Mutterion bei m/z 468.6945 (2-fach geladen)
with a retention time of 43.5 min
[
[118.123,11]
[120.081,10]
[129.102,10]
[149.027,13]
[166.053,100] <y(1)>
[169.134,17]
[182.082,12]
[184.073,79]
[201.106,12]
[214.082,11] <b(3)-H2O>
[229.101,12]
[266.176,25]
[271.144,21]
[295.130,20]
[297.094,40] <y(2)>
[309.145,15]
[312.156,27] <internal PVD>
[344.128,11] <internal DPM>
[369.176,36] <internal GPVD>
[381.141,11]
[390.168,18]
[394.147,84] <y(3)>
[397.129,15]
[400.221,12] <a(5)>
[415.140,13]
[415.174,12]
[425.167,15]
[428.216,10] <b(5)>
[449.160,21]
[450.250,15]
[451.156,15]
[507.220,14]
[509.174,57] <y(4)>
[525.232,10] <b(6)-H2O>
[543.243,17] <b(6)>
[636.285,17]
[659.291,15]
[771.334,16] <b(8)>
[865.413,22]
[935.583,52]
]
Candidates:
#1 SSGPVDPMM[+15.9949]: 0.99
Elemental formula: C37H61N9O15S2
Calculated mass: 935.3729 Da
Matched intensity: 46%
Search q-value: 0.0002
From protein: Maspardin (SPG21, Q9NZD8)
Residues: 169-177
Precursor neutral mass: 935.374 Da
Order not shown by the fragments: S1-V5

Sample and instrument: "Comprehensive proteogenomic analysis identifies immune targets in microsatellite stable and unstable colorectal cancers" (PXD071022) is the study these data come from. The sample derives from Homo sapiens. Experimental condition: material: primary tumor tissue (rectum); clinical group: rectum adenocarcinoma; extract: HLA class I peptides (W6/32 immunoprecipitation). These are peptides measured without any protease digest. Instrument of acquisition: Orbitrap Ascend.